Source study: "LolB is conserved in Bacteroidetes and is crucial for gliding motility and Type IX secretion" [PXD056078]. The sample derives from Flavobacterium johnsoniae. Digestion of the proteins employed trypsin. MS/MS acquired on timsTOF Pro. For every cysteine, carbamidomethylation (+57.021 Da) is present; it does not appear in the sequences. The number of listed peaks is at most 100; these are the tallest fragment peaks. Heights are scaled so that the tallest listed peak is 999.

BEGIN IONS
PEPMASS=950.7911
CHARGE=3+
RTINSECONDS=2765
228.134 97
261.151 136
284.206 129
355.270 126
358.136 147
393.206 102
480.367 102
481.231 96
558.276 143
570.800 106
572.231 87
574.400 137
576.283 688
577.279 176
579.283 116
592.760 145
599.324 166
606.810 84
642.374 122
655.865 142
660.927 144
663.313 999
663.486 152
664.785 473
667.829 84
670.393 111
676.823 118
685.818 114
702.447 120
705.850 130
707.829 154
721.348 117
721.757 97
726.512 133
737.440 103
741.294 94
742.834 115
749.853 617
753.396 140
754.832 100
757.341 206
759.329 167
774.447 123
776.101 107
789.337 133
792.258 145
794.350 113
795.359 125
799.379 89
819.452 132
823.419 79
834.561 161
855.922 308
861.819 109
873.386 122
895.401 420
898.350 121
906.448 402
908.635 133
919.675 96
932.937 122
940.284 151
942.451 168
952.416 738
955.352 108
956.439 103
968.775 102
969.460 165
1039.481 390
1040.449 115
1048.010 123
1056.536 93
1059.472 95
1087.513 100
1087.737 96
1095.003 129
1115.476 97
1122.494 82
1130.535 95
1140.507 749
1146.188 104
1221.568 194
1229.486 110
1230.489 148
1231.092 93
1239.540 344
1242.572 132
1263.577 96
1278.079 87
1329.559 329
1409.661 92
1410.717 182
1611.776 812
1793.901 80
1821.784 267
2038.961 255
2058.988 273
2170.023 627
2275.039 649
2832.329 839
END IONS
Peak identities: 261.151 (y2 +NK) | 576.283 (y5 +PSM) | 663.313 (y6 +S) | 794.350 (y7 +M) | 895.401 (y8 +T) | 952.416 (y9 +G) | 1140.507 (y11 +TS) | 676.823 (y13++ +IV) | 1409.661 (y14 +G) | 757.341 (b6) | 1115.476 (b10) | 1229.486 (b11 +N) | 664.785 (b12++ +V) | 749.853 (b14++ +IG) | 1611.776 (b15 +I) | 855.922 (b16++ +V) | 906.448 (b17++ +T) | 2275.039 (b22) | 558.276 (y5-H2O) | 1122.494 (y11-H2O) | 1221.568 (y12-H2O) | 667.829 (y13-H2O++) | 1040.449 (b9-H2O) | 1793.901 (b17-H2O) | 969.460 (b19-H2O++) | 2038.961 (b20-H2O) | 2170.023 (b21-H2O) | 358.136 (internal GEGN) | 1230.489 (b11 isotope)
Interpretation: HDYEIVDGEGNVIGIVTSGTMSPSMNK
Est. probability: 90%
Alternative assignments: none found
Monoisotopic mass: 2849.3212 Da | Matched intensity: 49% | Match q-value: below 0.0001 | Taxon: Flavobacterium johnsoniae | Order not fixed by the main ion series: H1-V6, D7-G10, P23-M25, N26-K27